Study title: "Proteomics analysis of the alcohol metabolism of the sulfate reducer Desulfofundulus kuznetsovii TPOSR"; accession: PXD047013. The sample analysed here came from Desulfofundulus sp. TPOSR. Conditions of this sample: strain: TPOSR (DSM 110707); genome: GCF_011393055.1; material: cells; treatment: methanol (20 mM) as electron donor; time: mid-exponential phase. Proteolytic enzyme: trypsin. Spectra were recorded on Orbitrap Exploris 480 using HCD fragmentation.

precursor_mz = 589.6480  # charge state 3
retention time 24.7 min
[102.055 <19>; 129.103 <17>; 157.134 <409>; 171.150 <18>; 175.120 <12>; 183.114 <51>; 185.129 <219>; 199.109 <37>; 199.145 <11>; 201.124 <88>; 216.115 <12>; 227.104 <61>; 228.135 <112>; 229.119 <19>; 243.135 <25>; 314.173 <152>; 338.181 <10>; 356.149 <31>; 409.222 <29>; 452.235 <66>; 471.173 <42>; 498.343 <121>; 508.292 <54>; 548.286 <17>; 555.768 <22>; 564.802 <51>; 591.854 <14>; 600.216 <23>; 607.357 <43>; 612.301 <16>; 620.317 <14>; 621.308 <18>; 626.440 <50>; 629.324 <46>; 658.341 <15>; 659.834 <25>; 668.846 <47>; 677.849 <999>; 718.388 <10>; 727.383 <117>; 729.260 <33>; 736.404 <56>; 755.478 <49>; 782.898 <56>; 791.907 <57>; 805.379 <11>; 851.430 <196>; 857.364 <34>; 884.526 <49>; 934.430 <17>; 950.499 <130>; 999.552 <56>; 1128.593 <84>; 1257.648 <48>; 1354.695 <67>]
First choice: AIEVPEEDEEKPRIL
Conf.: 99%
Calculated mass: 1765.9098 Da; Intensity explained: 75%; Cleavages seen: 10 of 14; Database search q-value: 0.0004; From protein: Putative adenylylsulfate reductase-associated electron transfer protein QmoB (SAMN02745219_03060, A0A1M6L585); Observed mass: 1765.922 Da; Specificity: one end was not made by the enzyme
What each peak is:
102.055: imm. E
157.134: a2
185.129: b2
199.109: int PE-CO
201.124: int EV-CO
227.104: int PE
229.119: int EV
243.135: int IE
314.173: b3
356.149: int PEE
471.173: int PEED
498.343: y4
564.802: y9^2+
600.216: int PEEDE
620.317: y10-H2O^2+
626.440: y5
629.324: y10^2+
668.846: y11-H2O^2+
677.849: y11^2+
727.383: y12^2+
729.260: int PEEDEE
755.478: y6
782.898: y13-H2O^2+
791.907: y13^2+
884.526: y7
999.552: y8
1128.593: y9
1257.648: y10
1354.695: y11